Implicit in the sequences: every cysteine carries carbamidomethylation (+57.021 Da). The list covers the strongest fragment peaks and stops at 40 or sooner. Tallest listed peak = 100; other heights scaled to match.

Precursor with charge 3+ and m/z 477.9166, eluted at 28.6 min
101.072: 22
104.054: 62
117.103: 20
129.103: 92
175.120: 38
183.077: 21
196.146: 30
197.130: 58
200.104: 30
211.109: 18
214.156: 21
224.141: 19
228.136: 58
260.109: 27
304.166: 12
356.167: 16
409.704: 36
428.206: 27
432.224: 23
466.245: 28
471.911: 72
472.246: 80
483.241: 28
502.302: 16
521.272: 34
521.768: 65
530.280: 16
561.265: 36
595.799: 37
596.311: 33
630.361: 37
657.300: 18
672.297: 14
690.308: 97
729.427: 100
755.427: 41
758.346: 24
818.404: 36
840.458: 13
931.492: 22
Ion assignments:
- y1 +R, 175.120
- y2 +E, 304.166
- y3 +Q, 432.224
- y4 +E, 561.265
- y5 +E, 690.308
- y6 +K, 818.404
- y6^2, 409.704
- y7 +L, 931.492
- y7^2, 466.245
- y8^2 +Q, 530.280
- y9^2 +M, 595.799
- y5-18, 672.297
- y8-18^2, 521.272
- y8-17^2, 521.768
- b2-18, 224.141
- b3-17, 356.167
- b4-18, 483.241
- a1, 101.072
- a2, 214.156
- parent-18^3, 471.911
- parent-17^3, 472.246
- int(MQ), 260.109
- M immonium, 104.054
Interpretation: QLMQLKEEQER - 99%
Modified residues: none; Molecular formula: C59H102N18O21S; Backbone bonds with an ion: 9 of 10; Protein match: Differentially expressed in FDCP 6 homolog (DEF6, Q9H4E7); Position in protein: 472-482; Neutral mass: 1430.728 Da; Residues the ladder does not order: Q1-L2

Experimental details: Sample origin: Homo sapiens. Experimental condition: extract: whole proteome; method: triplex SILAC (light/medium/heavy), basic reversed-phase fractionation, Q Exactive; silac mix: light DMSO, medium lenalidomide 1 uM, heavy lenalidomide 10 uM; fraction: 15. Digestion was done with trypsin. Ions fragmented via HCD.